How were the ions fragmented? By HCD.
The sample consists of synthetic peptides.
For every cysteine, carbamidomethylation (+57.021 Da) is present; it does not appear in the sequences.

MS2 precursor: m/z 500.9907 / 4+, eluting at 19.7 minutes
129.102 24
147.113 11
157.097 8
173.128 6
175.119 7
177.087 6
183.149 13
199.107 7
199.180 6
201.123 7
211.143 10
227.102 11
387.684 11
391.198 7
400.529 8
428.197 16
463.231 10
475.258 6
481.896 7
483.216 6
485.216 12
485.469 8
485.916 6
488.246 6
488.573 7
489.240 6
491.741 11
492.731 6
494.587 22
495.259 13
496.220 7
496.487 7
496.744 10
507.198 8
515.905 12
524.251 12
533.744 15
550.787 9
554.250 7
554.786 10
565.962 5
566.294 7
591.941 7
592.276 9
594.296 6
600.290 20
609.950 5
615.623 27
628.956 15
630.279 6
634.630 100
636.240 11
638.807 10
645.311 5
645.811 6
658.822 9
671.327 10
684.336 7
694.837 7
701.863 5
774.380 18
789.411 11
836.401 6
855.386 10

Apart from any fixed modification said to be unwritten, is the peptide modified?
No, nothing to report.

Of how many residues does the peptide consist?
It has 18 residues.

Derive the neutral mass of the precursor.
Result 1999.934 Da; calc: (m/z − 1.00728) × 4.

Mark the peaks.
y1: 175.119
y5: 630.279
y7: 855.386
y7^2+: 428.197
y8^2+: 485.216
y9^2+: 533.744
y13^3+: 515.905
y14^3+: 554.250
y15^3+: 591.941
y16^3+: 615.623
y17^3+: 634.630
b2: 157.097
b8-NH3^2+: 391.198
a2: 129.102
p-H2O^4+: 496.487
y15^3+ isotope: 592.276

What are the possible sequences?
VGALDERGHPNPQTGHCR
Match probability: 0.99
Other possibilities: nothing close

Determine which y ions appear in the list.
y1, y5, y7, y8, y9, y13, y14, y15, y16 and y17.

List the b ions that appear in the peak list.
b2.

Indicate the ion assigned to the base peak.
That's y17^3+ at m/z 634.630, in other words the last 17 residues (GALDERGHPNPQTGHCR), charge 3+.

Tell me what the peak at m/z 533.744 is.
The ion y9^2+ accounts for m/z 533.744: the last 9 residues (PNPQTGHCR), charge 2+.